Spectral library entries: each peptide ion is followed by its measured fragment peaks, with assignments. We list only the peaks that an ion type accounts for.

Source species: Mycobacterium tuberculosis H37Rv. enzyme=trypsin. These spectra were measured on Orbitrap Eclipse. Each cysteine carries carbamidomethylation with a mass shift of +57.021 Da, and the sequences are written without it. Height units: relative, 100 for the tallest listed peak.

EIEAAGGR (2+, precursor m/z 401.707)
-----
1. (158.092 32%) "y(1)-NH3"
2. (175.119 100%) "y(1)"
3. (215.139 77%) "a(2)"
4. (225.123 15%) "b(2)-H2O"
5. (232.141 12%) "y(2)"
6. (272.134 23%) "y(3)-NH3"
7. (289.163 60%) "y(3)"
8. (354.167 15%) "b(3)-H2O"
9. (360.200 49%) "y(4)"
10. (431.236 59%) "y(5)"
11. (542.273 25%) "y(6)-H2O"
12. (560.280 86%) "y(6)"
-----
Confidence: 99%

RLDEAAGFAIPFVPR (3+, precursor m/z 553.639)
-----
1. (120.081 26%) "immonium F"
2. (157.133 2%) "AI-CO internal"
3. (175.118 8%) "y(1)"
4. (185.128 2%) "AI internal"
5. (217.133 4%) "PF-CO internal"
6. (245.128 4%) "PF internal"
7. (255.144 6%) "y(2)-NH3"
8. (272.172 5%) "y(2)"
9. (308.185 25%) "y(5)^2"
10. (344.196 2%) "PFV internal"
11. (357.183 4%) "b(7)^2"
12. (371.239 7%) "y(3)"
13. (518.310 11%) "y(4)"
14. (585.300 4%) "b(5)"
15. (598.339 4%) "y(5)-NH3"
16. (615.362 100%) "y(5)"
17. (656.341 3%) "b(6)"
18. (713.360 33%) "b(7)"
19. (728.447 9%) "y(6)"
20. (799.474 5%) "y(7)"
21. (832.435 5%) "a(8)"
22. (860.425 21%) "b(8)"
23. (903.469 16%) "a(9)"
24. (931.464 54%) "b(9)"
25. (1016.551 8%) "a(10)"
26. (1044.543 8%) "b(10)"
-----
Confidence: 99%